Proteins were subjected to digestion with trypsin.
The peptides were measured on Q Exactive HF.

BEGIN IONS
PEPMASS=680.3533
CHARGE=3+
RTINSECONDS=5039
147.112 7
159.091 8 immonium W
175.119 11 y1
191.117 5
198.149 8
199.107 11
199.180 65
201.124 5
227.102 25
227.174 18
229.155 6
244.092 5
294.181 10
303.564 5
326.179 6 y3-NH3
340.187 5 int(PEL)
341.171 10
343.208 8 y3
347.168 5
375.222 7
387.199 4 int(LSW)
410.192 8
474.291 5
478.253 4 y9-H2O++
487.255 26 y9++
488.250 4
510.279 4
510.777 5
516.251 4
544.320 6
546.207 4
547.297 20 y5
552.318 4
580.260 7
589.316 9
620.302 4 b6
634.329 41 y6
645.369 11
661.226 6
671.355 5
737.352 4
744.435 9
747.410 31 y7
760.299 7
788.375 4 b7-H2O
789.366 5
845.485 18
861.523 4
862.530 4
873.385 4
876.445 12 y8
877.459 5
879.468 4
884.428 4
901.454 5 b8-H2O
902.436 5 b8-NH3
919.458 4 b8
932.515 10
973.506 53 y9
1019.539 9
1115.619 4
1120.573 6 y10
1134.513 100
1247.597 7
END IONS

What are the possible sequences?
FSANLSWLFPELSGFPAR
Posterior probability: 99%